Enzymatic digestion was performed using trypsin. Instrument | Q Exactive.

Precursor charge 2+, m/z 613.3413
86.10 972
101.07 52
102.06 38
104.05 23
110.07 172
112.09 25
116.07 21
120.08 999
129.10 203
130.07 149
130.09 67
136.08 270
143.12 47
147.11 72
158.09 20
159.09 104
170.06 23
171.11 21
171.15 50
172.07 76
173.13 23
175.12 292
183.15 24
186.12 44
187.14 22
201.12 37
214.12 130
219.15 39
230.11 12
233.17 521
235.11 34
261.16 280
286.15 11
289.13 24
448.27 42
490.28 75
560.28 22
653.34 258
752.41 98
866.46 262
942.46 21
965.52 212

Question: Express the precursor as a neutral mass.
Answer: M = (m/z − 1.00728) × 2 = 1224.668 Da.

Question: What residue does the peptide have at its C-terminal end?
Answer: Arginine (R).

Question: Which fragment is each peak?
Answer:
- 86.10: imm L/I
- 104.05: imm M
- 112.09: imm R-NH3
- 120.08: imm F
- 136.08: imm Y
- 158.09: y1-NH3
- 175.12: y1
- 186.12: int VN-CO
- 214.12: int VN
- 233.17: a2
- 235.11: int YA
- 261.16: b2
- 289.13: y2-NH3
- 490.28: y4
- 653.34: y5
- 752.41: y6
- 866.46: y7
- 965.52: y8

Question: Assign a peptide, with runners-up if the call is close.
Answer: LFVNVYAIMR (very high, 99%)

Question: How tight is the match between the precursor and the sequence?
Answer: That is an error of -0.7 ppm, since the calculated m/z is 613.3417.

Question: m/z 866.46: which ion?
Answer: The signal at m/z 866.46 is annotated y7: the last 7 residues (NVYAIMR), charge 1+.

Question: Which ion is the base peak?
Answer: Ion: imm F. m/z: 120.08. Corresponds to the immonium ion of phenylalanine.